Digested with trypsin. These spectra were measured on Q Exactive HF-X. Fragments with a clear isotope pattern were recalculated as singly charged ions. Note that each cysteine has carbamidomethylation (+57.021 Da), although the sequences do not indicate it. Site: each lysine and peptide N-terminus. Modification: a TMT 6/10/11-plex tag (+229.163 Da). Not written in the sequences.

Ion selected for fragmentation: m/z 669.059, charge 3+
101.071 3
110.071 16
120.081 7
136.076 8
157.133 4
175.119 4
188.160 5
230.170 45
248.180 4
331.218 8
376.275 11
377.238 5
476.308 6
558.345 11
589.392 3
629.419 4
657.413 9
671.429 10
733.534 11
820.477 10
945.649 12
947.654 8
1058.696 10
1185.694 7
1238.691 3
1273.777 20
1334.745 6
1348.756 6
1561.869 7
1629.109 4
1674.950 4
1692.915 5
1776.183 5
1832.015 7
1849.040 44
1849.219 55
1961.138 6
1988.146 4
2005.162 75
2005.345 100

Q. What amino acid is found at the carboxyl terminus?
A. Lysine, written K.

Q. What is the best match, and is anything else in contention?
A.
  TINVYPNFRPTPK (0.99)

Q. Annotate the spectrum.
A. y1 +K (376.275), y4 +PTP (671.429), y8 (1185.694), y9 +Y (1348.756), y11 +NV (1561.869), y12 +I (1674.950), b1 +T (331.218), b3 +IN (558.345), b4 +V (657.413), b5 +Y (820.477), b9 (1334.745), a4 (629.419), p (2005.162), F immonium (120.081), Y immonium (136.076), cleaved tag (230.170)

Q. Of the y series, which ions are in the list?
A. y1, y4, y8, y9, y11 and y12.